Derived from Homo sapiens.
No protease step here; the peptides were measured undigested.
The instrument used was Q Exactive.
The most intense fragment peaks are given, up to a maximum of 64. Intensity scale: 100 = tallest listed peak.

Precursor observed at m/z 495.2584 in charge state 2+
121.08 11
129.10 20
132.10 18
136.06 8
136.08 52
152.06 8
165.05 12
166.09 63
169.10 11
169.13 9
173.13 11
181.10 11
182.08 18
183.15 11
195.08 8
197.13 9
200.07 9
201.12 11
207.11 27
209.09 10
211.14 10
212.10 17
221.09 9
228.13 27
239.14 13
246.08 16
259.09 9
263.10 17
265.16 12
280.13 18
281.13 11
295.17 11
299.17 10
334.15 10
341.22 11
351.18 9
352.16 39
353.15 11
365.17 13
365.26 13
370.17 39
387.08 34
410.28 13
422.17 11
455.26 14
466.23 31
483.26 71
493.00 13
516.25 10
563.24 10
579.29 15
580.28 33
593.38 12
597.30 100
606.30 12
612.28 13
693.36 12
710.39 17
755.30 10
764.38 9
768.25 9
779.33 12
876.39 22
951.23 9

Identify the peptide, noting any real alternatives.
NPSAININF (confidence 0.99)

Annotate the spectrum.
y1+ at 166.09, b2-NH3+ at 195.08, b2+ at 212.10, internal IN at 228.13, y2-NH3+ at 263.10, y2+ at 280.13, b3-H2O+ at 281.13, internal AIN at 299.17, internal INI at 341.22, b4-H2O+ at 352.16, b4-NH3+ at 353.15, b4+ at 370.17, a5+ at 455.26, b5-NH3+ at 466.23, b5+ at 483.26, b6-H2O+ at 579.29, b6-NH3+ at 580.28, b6+ at 597.30, b7-NH3+ at 693.36, b7+ at 710.39

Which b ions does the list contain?
b2, b4, b5, b6 and b7.

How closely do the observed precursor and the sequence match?
The mass error is +4.5 ppm, as the calculated m/z is 495.2562.